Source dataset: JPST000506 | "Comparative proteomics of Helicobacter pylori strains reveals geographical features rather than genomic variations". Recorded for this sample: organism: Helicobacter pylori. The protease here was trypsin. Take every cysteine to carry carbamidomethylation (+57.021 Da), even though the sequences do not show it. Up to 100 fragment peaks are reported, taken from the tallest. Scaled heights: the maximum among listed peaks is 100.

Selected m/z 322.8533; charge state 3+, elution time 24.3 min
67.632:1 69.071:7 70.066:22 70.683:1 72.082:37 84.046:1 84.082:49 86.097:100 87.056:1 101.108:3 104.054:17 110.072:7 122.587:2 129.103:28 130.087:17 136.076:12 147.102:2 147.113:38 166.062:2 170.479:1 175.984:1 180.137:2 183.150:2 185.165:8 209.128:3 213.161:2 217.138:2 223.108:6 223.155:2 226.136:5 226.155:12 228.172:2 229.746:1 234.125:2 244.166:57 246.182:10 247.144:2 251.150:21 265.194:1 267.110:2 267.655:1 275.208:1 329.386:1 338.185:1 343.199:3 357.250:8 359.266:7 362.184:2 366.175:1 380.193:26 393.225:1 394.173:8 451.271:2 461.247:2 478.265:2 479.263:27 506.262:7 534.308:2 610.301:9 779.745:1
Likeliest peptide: LHEVMIPK (near certain, 99%)
Modifications: none; Chemical formula: C44H75N11O11S; Cleavages seen: 6 of 7; Source protein: UDP-N-acetylglucosamine 4,6-dehydratase (inverting) (pseB, O25511); Position in protein: 263-270; Neutral mass: 965.538 Da; Order not shown by the fragments: L1-H2
Identified fragments:
70.066 → immonium P
72.082 → immonium V
84.046 → immonium E-H2O
84.082 → immonium K-NH3
86.097 → immonium L/I
101.108 → immonium K
104.054 → immonium M
110.072 → immonium H
122.587 → y2++
129.103 → y1-H2O+
130.087 → y1-NH3+
147.113 → y1+
223.155 → a2+
226.155 → y2-H2O+
244.166 → y2+
251.150 → b2+
267.110 → int HE
357.250 → y3+
362.184 → b3-H2O+
366.175 → int HEV
380.193 → b3+
461.247 → b4-H2O+
479.263 → b4+
610.301 → b5+